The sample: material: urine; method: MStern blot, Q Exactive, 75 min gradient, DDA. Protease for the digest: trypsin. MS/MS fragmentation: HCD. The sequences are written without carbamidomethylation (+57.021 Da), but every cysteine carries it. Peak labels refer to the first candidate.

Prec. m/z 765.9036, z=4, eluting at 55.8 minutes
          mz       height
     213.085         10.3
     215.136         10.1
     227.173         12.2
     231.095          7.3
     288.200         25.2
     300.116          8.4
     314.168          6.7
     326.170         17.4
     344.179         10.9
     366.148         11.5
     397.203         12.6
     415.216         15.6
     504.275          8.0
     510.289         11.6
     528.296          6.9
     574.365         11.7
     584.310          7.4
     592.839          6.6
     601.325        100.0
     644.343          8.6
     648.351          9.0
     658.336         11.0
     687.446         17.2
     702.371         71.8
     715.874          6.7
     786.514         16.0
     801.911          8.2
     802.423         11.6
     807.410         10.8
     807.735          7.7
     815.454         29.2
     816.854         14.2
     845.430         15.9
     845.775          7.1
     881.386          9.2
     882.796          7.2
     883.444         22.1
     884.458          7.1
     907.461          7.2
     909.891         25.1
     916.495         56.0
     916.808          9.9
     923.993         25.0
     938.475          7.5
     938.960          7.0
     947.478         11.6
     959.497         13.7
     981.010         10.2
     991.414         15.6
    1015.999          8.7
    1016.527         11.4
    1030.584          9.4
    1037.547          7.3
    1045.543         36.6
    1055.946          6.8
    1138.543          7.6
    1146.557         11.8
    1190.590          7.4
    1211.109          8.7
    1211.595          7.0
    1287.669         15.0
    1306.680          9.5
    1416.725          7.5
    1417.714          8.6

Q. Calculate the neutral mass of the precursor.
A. From (m/z − 1.00728) × 4 we get 3059.585 Da.

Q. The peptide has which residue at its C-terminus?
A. Arginine, written R.

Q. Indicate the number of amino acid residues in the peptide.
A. A total of 27 residues.

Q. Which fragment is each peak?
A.
ET-H2O internal	213.085
TL internal	215.136
LI internal	227.173
ET internal	231.095
y2	288.200
b3	314.168
IET-H2O internal	326.170
IET internal	344.179
b4-H2O	397.203
b4	415.216
y4	504.275
b5-H2O	510.289
b5	528.296
y5	601.325
y12++	644.343
b11++	648.351
y6	702.371
y15++	801.911
y21+++	807.410
y7	815.454
y23+++	882.796
y16++	883.444
b16-NH3++	907.461
y8	916.495
y17-H2O++	938.475
y17-NH3++	938.960
y17++	947.478
y25+++	959.497
y18++	1015.999
b9	1030.584
y9	1045.543
y20++	1146.557
y12	1287.669
y13	1416.725

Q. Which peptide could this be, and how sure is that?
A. {"AIETLIKNFHQYSVEGGKETLTPSELR": "very strong"}